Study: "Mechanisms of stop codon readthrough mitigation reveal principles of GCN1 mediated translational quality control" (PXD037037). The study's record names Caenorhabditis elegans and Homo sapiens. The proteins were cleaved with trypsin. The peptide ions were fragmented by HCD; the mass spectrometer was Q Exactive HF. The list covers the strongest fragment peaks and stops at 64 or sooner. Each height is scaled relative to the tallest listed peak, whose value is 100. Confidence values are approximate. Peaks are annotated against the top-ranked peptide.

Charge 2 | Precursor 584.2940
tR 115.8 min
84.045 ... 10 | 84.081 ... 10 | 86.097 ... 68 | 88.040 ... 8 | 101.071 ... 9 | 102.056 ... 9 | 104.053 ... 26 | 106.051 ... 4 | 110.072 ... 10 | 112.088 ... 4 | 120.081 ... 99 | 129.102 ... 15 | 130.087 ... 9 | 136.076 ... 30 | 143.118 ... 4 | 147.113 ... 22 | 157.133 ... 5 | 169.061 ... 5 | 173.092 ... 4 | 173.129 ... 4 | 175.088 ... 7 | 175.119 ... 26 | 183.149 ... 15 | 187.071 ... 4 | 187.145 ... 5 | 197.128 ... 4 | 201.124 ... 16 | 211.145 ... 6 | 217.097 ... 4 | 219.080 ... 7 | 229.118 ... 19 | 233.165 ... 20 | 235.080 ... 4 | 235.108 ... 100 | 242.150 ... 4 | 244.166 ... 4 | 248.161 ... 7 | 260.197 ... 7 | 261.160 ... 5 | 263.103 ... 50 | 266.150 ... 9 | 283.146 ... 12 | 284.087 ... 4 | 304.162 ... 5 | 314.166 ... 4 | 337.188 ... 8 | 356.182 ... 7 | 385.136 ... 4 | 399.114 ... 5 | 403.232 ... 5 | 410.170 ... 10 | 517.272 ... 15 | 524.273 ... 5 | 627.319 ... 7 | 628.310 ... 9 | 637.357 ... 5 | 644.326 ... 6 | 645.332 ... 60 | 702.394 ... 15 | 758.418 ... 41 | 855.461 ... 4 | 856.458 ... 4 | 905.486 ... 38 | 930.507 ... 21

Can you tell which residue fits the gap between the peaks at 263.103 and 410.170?
Here the gap is 147.067, a match for phenylalanine (F) with its residue mass of 147.068.

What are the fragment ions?
84.045 Imm-E-H2O; 86.097 Imm-L/I; 88.040 a1; 101.071 Imm-Q; 102.056 Imm-E; 112.088 Imm-R-NH3; 120.081 Imm-F; 175.119 y1; 201.124 int(VE-CO); 229.118 int(VE); 233.165 int(FL-CO); 235.108 a2; 242.150 int(LQ); 261.160 int(FL); 263.103 b2; 304.162 y2; 314.166 y5-H2O++; 403.232 y3; 410.170 b3; 517.272 y4; 627.319 y5-H2O; 628.310 y5-NH3; 645.332 y5; 758.418 y6; 905.486 y7

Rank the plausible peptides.
DFFLQNVER (prob. 0.99)

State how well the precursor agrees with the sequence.
The calculated m/z equals 584.2933; accordingly, the error equals +1.2 ppm.

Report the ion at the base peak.
Assignment for m/z 235.108: a2, i.e. the first 2 residues (DF), charge 1+, minus CO.

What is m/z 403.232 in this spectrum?
Identity of m/z 403.232: y3 - the last 3 residues (VER), charge 1+.